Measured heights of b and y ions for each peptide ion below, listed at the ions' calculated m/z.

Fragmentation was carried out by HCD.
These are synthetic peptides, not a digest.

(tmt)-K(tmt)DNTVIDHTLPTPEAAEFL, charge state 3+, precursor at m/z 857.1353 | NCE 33
132.102 130 y1
279.170 480 y2
294.218 30 b1++
351.731 150 b2++
408.213 30 y3
459.276 40 b4++
508.811 120 b5++
565.353 90 b6++
587.428 50 b1
622.866 839 b7++
691.396 579 b8++
702.455 120 b2
741.919 879 b9++
798.461 999 b10++
846.988 70 b11++
897.512 270 b12++
1010.559 100 b14++
1016.614 80 b5
1046.078 110 b15++
1081.597 110 b16++
1129.698 80 b6
1146.118 160 b17++
1244.725 190 b7

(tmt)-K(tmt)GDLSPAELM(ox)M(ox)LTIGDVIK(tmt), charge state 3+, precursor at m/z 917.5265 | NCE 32
376.276 370 y1
380.242 160 b3++
380.742 30 y5++
480.300 110 b5++
489.360 270 y2
564.345 80 b7++
587.428 30 b1
588.428 280 y3
628.866 470 b8++
685.408 460 b9++
703.455 180 y4
758.926 519 b10++
760.477 999 y5
832.444 460 b11++
872.561 80 b4
873.561 470 y6
888.986 260 b12++
939.509 220 b13++
940.010 170 y15++
959.593 160 b5
974.608 470 y7
996.052 40 b14++
996.552 50 y16++
1024.562 30 b15++
1082.076 30 b16++
1082.576 60 y18++
1087.692 160 y8
1127.682 30 b7
1131.610 20 b17++
1234.728 50 y9
1256.725 80 b8
1369.809 60 b9

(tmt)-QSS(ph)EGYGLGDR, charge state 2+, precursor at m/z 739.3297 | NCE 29
175.119 999 y1
290.146 50 y2
347.167 170 y3
358.229 480 b1
445.261 210 b2
460.251 90 y4
517.273 220 y5
680.336 120 y6
737.358 470 y7
741.302 70 b4
798.323 70 b5
866.400 310 y8
1303.541 110 b10

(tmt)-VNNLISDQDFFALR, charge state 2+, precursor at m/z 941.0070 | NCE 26
175.119 250 y1
329.239 350 b1
443.282 100 b2
557.324 100 b3
653.377 999 y5
670.409 300 b4
783.493 450 b5
896.462 999 y7
985.552 849 b7
1011.489 100 y8
1098.521 350 y9
1211.605 250 y10
1228.637 849 b9
1324.690 100 y11
1438.733 50 y12
1552.775 350 y13
1706.895 150 b13

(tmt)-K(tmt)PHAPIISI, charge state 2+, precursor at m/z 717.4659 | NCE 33
219.134 40 y2
332.218 30 y3
446.792 559 b4++
495.318 290 b5++
542.355 130 y5
551.860 999 b6++
587.428 240 b1
608.403 859 b7++
613.392 30 y6
651.919 210 b8++
821.540 130 b3
847.504 80 y8
892.577 220 b4
1102.714 20 b6

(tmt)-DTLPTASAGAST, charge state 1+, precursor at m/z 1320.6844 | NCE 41
207.098 10 y2
345.197 759 b1
446.245 999 b2
559.329 440 b3
656.382 70 b4
757.429 110 b5
828.466 50 b6
915.498 30 b7
1043.557 20 b9

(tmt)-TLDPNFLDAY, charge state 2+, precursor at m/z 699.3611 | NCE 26
182.081 140 y1
253.118 140 y2
368.145 30 y3
444.302 40 b2
481.229 20 y4
559.329 490 b3
656.382 50 b4
770.425 999 b5
839.393 10 y7
917.493 549 b6
1030.577 270 b7
1145.604 300 b8
1216.641 60 b9

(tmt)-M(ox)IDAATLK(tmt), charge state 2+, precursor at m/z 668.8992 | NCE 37
376.276 809 y1
377.206 310 b1
489.360 470 y2
490.290 70 b2
590.407 400 y3
605.317 170 b3
661.445 290 y4
676.354 60 b4
732.482 999 y5
747.391 90 b5
847.509 480 y6
960.593 410 y7

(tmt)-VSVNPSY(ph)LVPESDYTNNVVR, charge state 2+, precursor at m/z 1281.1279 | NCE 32
175.119 160 y1
274.187 60 y2
329.239 410 b1
416.271 340 b2
515.339 470 b3
629.382 999 b4
702.389 40 y6
726.435 30 b5
813.467 80 b6
865.453 430 y7
966.941 30 y16++
980.480 40 y8
1056.496 60 b7
1067.512 150 y9
1169.581 220 b8
1268.649 559 b9
1293.607 829 y11
1392.675 80 y12
1494.744 40 b11
1505.759 60 y13
1696.803 40 b13
1932.874 110 y16

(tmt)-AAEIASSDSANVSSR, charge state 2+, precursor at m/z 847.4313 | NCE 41
175.119 350 y1
262.151 100 y2
301.207 529 b1
349.183 100 y3
372.244 400 b2
448.251 80 y4
501.287 999 b3
562.294 50 y5
614.371 420 b4
633.331 60 y6
685.408 380 b5
720.363 819 y7
772.440 160 b6
835.390 50 y8
859.472 40 b7
922.422 70 y9
974.499 180 b8
1009.454 110 y10
1061.531 80 b9
1080.492 180 y11
1132.568 50 b10
1193.576 120 y12
1246.611 60 b11
1322.618 60 y13
1393.655 80 y14

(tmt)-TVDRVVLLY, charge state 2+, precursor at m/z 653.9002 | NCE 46
182.081 166 y1
295.165 125 y2
331.218 333 b1
351.211 978 b4++
400.745 187 b5++
430.286 520 b2
450.279 187 b6++
506.821 83 b7++
545.313 999 b3
701.414 104 b4
762.487 375 y6
800.483 42 b5
877.514 42 y7
899.551 83 b6
976.583 83 y8
1012.635 42 b7